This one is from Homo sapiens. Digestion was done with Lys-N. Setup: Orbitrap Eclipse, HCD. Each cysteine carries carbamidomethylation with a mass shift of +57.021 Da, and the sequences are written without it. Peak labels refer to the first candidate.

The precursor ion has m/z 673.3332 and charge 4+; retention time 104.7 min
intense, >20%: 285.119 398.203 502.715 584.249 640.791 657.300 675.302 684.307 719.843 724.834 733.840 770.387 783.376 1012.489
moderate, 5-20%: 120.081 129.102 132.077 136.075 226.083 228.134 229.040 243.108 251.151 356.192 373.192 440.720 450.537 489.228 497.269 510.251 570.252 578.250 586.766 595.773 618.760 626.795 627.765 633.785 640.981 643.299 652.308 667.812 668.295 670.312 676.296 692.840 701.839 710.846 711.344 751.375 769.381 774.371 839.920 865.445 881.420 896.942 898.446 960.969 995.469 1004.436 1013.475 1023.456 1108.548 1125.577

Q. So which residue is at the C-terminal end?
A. E, glutamate.

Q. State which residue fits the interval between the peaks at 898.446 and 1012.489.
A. The observed gap, 114.043, agrees with the residue mass of asparagine (N), 114.043.

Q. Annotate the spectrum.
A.
- y2, 285.119
- y3, 398.203
- y4, 497.269
- y5, 657.300
- y6, 770.387
- y7, 898.446
- y8, 1012.489
- y9, 1125.577
- b8, 1004.436
- b8²⁺, 502.715
- b9²⁺, 584.249
- b10²⁺, 640.791
- b11²⁺, 684.307
- b12²⁺, 733.840
- b13²⁺, 783.376
- b14²⁺, 839.920
- b15²⁺, 896.942
- b16²⁺, 960.969
- b16³⁺, 640.981
- y7-NH3, 881.420
- y7-H2O²⁺, 440.720
- y8-NH3, 995.469
- y9-NH3, 1108.548
- b11-H2O²⁺, 675.302
- b12-H2O²⁺, 724.834
- b13-H2O²⁺, 774.371
- internal LN, 228.134
- internal NQ, 243.108
- internal LH, 251.151
- internal LNQ, 356.192
- internal LCV, 373.192
- internal CVLH, 510.251
- imm(Y), 136.075

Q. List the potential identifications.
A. KRM[Oxidation]PCAEDYLSVVLNQLCVLHE (very high)